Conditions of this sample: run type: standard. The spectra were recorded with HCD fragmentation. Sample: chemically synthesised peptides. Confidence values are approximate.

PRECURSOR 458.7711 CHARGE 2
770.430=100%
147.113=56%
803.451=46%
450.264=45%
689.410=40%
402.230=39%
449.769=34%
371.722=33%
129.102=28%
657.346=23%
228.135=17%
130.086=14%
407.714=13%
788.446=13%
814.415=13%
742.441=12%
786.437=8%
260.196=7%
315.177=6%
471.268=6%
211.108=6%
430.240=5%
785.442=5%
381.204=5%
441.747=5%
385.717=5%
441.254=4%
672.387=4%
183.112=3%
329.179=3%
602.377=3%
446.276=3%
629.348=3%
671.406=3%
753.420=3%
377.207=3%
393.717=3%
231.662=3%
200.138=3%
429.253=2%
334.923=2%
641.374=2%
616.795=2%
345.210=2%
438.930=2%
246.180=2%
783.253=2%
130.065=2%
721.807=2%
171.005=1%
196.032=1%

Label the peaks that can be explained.
129.102 y1-18
130.086 y1-17
147.113 y1
200.138 a2
211.108 b2-17
228.135 b2
260.196 y2
329.179 b5^2
345.210 y5^2
377.207 b6-17^2
385.717 b6^2
393.717 y6-17^2
402.230 y6^2
429.253 y3-17
446.276 y3
449.769 p-18^2
471.268 b4
602.377 y4
629.348 a5
657.346 b5
672.387 y5-17
689.410 y5
770.430 b6
785.442 y6-18
803.451 y6

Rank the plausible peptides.
INSRWIK
Conf.: 99%
Lower-ranked matches: nothing close

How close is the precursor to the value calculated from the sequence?
The calculated m/z is 458.7718, so the error is -1.5 ppm.

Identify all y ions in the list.
y1, y2, y3, y4, y5 and y6.